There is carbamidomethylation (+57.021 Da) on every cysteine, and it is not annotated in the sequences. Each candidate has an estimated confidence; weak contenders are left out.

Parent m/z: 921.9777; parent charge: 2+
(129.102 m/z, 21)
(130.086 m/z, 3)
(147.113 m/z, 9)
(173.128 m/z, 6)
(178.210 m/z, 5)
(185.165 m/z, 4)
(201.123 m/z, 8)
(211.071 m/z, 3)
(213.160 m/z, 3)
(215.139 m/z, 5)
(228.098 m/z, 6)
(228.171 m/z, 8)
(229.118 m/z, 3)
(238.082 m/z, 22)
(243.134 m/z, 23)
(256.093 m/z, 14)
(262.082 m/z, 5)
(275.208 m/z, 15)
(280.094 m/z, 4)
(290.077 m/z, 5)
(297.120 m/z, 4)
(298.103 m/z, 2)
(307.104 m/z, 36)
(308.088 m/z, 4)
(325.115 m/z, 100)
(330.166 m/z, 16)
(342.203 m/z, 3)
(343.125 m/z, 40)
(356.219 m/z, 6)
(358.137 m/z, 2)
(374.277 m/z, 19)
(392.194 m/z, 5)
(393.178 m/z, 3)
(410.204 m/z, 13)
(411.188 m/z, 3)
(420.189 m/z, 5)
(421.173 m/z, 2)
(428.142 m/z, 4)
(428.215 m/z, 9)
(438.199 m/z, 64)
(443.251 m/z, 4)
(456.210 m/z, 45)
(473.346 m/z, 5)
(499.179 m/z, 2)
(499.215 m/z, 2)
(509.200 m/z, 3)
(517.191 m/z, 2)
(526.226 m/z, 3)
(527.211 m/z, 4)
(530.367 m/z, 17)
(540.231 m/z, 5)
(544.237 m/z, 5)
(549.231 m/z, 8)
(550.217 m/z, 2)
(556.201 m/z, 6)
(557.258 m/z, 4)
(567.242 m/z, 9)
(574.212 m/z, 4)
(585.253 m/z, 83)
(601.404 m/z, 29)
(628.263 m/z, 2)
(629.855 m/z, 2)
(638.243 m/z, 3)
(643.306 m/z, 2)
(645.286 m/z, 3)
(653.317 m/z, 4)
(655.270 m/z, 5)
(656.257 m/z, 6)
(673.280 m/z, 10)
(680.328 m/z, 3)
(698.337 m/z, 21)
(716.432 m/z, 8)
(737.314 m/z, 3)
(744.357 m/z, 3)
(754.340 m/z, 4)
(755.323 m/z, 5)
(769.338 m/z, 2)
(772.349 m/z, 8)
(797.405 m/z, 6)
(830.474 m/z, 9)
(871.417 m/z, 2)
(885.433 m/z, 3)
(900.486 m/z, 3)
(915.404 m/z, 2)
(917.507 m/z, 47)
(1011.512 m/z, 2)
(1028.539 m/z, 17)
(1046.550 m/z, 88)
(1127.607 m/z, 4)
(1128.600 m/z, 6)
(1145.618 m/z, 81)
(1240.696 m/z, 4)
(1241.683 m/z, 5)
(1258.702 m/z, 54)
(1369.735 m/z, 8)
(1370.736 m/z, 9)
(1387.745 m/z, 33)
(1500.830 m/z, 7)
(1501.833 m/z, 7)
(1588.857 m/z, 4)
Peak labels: nothing assigned
Top candidate: none found
Observed mass: 1841.941 Da

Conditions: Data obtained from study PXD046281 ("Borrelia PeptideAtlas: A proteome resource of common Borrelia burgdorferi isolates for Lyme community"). Material from Borreliella burgdorferi was analysed. Sample conditions: run type: fraction series; strain: B31-5A4; extract: total proteome, high pH reversed-phase fractionation; fraction: fraction 8.